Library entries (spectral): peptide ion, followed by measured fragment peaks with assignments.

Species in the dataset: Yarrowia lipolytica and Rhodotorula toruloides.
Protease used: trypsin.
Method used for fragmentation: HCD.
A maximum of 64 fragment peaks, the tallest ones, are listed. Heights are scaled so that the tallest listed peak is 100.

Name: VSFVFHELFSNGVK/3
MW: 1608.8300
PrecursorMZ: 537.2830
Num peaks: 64
110.070 5 H immonium
120.080 17 F immonium
129.101 2 y1-H2O
130.085 3 y1-NH3
147.112 5 y1
159.112 22 a2
173.127 12
175.118 2
178.313 3
187.107 17 b2
201.122 2
207.112 5 int SF-CO
219.148 7 int FV-CO
233.164 5
235.107 6 int SF
247.143 4 int FV
258.159 5
285.134 4 int FH
303.201 2 y3
316.164 4 b3-H2O
334.176 6 b3
414.176 2 int FHE
417.244 2 y4
469.281 2
503.273 2
504.276 6 y5
515.769 22 y9 2+
528.789 4
531.277 3 precursor-H2O 3+
552.299 2
580.789 2 y10-NH3 2+
582.303 3
589.303 33 y10 2+
618.307 3
638.837 20 y11 2+
648.703 2
649.037 20
651.346 9 y6
660.314 3
675.337 6
695.411 2
703.860 2 y12-NH3 2+
712.371 72 y12 2+
725.903 3
729.461 2
746.883 7 y13-H2O 2+
747.366 8
755.887 100 y13 2+
760.883 6
764.428 12 y7
773.403 2
787.449 4
788.453 11
800.494 2
860.430 3
877.434 2
893.472 19 y8
990.504 2
1007.513 2
1030.531 13 y9
1177.598 11 y10
1265.596 2
1277.648 2
1364.659 2 b12
Certainty: 99%